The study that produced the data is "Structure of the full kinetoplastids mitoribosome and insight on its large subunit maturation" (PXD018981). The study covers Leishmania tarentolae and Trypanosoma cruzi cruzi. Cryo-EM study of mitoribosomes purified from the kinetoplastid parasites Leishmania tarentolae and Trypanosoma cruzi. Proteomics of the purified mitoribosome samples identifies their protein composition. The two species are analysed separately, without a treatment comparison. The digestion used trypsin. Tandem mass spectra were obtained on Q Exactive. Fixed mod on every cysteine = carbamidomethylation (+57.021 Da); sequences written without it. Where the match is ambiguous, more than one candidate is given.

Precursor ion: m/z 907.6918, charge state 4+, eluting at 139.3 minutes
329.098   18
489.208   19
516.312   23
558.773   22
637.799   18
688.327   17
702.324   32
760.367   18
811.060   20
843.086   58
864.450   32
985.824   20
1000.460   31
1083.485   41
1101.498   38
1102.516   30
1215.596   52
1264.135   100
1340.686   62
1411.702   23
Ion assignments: 489.208 -> b(4), 516.312 -> y(4), 843.086 -> y(22)^3, 864.450 -> y(7), 1000.460 -> b(8), 1083.485 -> b(9)-18, 1101.498 -> b(9), 1215.596 -> y(21)^2, 1264.135 -> y(22)^2, 1340.686 -> y(11), 1411.702 -> y(12)
Match: YTHSPWDITPPEDEVALQHASEIFNAYVLER (very likely, 90%)
Monoisotopic mass: 3626.7318 Da
Explained intensity: 71%
Bond coverage: 8 of 30
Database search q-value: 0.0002